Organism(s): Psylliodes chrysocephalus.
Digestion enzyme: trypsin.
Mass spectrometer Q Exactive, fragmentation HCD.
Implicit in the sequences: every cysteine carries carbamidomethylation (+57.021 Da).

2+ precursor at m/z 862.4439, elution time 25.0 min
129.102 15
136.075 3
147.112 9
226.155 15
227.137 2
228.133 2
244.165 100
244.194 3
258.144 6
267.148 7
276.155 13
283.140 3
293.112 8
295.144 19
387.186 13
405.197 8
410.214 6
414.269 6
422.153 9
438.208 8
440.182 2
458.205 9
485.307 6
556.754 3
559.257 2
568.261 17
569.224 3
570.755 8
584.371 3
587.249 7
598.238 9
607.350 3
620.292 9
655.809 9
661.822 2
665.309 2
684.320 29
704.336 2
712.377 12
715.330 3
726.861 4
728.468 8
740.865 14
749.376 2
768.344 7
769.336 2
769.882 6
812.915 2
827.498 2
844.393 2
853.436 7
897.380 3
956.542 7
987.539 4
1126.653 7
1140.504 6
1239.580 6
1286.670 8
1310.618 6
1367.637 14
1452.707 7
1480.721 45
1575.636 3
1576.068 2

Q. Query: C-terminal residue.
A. Residue: lysine (K).

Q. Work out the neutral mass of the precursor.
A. Take the m/z, subtract 1.00728, multiply what remains by 2, and you get 1722.873 Da.

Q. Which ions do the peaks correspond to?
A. 147.112 y(1)+ +K | 244.165 y(2)+ +P | 414.269 y(4)+ +GI | 485.307 y(5)+ +A | 584.371 y(6)+ +V | 827.498 y(9)+ +SGV | 956.542 y(10)+ +E | 1126.653 y(12)+ +GI | 1286.670 y(13)+ +C | 712.377 y(14)++ +H | 769.882 y(15)++ +D | 438.208 b(4)+ | 598.238 b(5)+ +C | 768.344 b(7)+ +GI | 897.380 b(8)+ +E | 1140.504 b(11)+ +SGV | 570.755 b(11)++ | 1239.580 b(12)+ +V | 620.292 b(12)++ | 1310.618 b(13)+ +A | 655.809 b(13)++ | 1367.637 b(14)+ +G | 684.320 b(14)++ | 1480.721 b(15)+ +I | 740.865 b(15)++ | 129.102 y(1)-H2O+ | 226.155 y(2)-H2O+ | 227.137 y(2)-NH3+ | 283.140 b(3)-H2O+ | 410.214 a(4)+ | 853.436 parent-H2O++ | 228.133 internal-VAG | 387.186 internal-GIES

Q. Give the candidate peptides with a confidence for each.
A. GKDHCGIESGVVAGIPK
Match probability: 0.99

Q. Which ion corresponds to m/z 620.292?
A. The peak at m/z 620.292 is the ion b(12)++, which here means the first 12 residues (GKDHCGIESGVV), charge 2+.